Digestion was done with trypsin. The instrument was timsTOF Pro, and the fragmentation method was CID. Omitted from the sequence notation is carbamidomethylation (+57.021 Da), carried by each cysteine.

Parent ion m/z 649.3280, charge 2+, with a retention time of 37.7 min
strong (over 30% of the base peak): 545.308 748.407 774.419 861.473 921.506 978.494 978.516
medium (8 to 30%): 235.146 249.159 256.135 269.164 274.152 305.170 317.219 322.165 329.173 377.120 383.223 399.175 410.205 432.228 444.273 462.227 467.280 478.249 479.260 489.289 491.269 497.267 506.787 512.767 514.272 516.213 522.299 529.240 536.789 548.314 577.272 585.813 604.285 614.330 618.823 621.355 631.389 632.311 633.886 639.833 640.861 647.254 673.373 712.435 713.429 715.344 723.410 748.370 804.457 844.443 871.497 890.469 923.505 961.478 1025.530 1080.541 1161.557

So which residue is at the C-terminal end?
Arginine, symbol R.

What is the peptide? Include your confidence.
AFTGFTQLQER (confidence 99%)

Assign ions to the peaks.
y6 at 774.419; y8 at 978.494; y4 at 545.308; y7 at 921.506; y5 at 673.373; y3 at 432.228; y8-NH3 at 961.478

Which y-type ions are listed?
y3, y4, y5, y6, y7 and y8.

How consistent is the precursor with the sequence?
m/z calculated: 649.3304. Resulting error: -3.7 ppm.

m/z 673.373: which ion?
m/z 673.373: y5, the last 5 residues (QLQER), charge 1+.